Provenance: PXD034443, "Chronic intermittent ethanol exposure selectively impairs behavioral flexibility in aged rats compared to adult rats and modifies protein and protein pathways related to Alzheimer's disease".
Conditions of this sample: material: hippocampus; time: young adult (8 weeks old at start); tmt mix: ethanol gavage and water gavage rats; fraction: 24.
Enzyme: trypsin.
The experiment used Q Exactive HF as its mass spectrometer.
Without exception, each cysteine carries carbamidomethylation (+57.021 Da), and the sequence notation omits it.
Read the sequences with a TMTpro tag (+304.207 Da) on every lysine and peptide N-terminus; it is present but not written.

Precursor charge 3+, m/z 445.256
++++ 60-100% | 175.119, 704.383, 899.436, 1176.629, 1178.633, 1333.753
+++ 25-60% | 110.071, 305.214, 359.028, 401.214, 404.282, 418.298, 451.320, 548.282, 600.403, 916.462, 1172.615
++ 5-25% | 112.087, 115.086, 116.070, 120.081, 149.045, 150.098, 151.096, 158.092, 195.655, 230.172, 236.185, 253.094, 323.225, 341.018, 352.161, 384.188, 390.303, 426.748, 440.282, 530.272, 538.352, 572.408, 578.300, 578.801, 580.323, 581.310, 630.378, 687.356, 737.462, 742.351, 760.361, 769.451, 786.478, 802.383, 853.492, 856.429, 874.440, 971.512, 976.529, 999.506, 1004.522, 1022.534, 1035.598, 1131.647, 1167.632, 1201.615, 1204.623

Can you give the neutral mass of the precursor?
Computed: 1332.746 Da. Method: (m/z − 1.00728) × 3.

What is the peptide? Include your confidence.
IPDRFPER
Confidence: 0.99
Close rivals: none found

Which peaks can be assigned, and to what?
112.087 is immonium R-NH3, 120.081 is immonium F, 158.092 is y1-NH3+, 175.119 is y1+, 305.214 is tag ion, 384.188 is y3-NH3+, 390.303 is a1+, 401.214 is y3+, 418.298 is b1+, 530.272 is y4-H2O+, 548.282 is y4+, 580.323 is b7++, 630.378 is b3+, 687.356 is y5-NH3+, 704.383 is y5+, 742.351 is int. PDRFPE, 769.451 is b4-NH3+, 786.478 is b4+, 802.383 is y6-NH3+, 899.436 is y7-NH3+, 916.462 is y7+, 1333.753 is p+

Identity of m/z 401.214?
m/z 401.214 is assigned as y3+, that is, the last 3 residues (PER), charge 1+.

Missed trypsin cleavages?
It contains 1, located after R4.

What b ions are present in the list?
b1, b3, b4 and b7.